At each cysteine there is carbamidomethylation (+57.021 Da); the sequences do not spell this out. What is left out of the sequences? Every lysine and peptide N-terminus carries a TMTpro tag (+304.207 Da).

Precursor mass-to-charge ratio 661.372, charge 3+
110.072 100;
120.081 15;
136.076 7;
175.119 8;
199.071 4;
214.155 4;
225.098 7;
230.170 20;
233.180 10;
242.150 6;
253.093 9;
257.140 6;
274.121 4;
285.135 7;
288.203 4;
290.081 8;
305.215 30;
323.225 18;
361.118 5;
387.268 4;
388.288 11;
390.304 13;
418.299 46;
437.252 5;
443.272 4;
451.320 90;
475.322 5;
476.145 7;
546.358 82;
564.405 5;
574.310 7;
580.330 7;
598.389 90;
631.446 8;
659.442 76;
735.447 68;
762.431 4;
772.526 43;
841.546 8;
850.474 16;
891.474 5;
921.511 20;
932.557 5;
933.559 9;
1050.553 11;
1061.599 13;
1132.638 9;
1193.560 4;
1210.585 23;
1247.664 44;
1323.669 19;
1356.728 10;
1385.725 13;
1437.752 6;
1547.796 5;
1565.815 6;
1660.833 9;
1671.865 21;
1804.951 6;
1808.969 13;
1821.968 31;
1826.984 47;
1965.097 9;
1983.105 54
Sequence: IQILCEADHFK
Est. probability: 0.99
Other possibilities: n/a
Modifications: only the fixed ones
Formula: C77[13C]14H146N18[15N]4O24S
Monoisotopic mass: 1981.0952 Da
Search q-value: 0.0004
Taxon: Python bivittatus
Precursor neutral mass: 1981.094 Da
Stretches of unproven order: none
Annotation:
110.072 100 = H immonium;
120.081 15 = F immonium;
136.076 7 = unknown;
175.119 8 = unknown;
199.071 4 = unknown;
214.155 4 = int QI-CO;
225.098 7 = int DH-CO;
230.170 20 = unknown;
233.180 10 = unknown;
242.150 6 = int QI;
253.093 9 = int DH;
257.140 6 = int HF-CO;
274.121 4 = int LC;
285.135 7 = int HF;
288.203 4 = unknown;
290.081 8 = int CE;
305.215 30 = cleaved tag;
323.225 18 = unknown;
361.118 5 = int CEA;
387.268 4 = unknown;
388.288 11 = unknown;
390.304 13 = a1;
418.299 46 = b1;
437.252 5 = unknown;
443.272 4 = unknown;
451.320 90 = y1;
475.322 5 = unknown;
476.145 7 = int CEAD;
546.358 82 = b2;
564.405 5 = unknown;
574.310 7 = unknown;
580.330 7 = unknown;
598.389 90 = y2;
631.446 8 = a3;
659.442 76 = b3;
735.447 68 = y3;
762.431 4 = unknown;
772.526 43 = b4;
841.546 8 = unknown;
850.474 16 = y4;
891.474 5 = unknown;
921.511 20 = y5;
932.557 5 = b5;
933.559 9 = unknown;
1050.553 11 = y6;
1061.599 13 = b6;
1132.638 9 = b7;
1193.560 4 = y7-NH3;
1210.585 23 = y7;
1247.664 44 = b8;
1323.669 19 = y8;
1356.728 10 = unknown;
1385.725 13 = unknown;
1437.752 6 = unknown;
1547.796 5 = y10-NH3;
1565.815 6 = unknown;
1660.833 9 = unknown;
1671.865 21 = unknown;
1804.951 6 = unknown;
1808.969 13 = unknown;
1821.968 31 = unknown;
1826.984 47 = unknown;
1965.097 9 = unknown;
1983.105 54 = unknown

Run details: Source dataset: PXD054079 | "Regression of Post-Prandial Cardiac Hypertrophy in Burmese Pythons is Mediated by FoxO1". The biological material was derived from Python bivittatus. The sample: material: heart ventricle tissue; mixed: pooled feeding timepoints (TMT multiplex). The peptides come from proteins digested with trypsin. Tandem mass spectra were obtained on Q Exactive HF-X. Note that fragments of known charge are reported as if singly charged.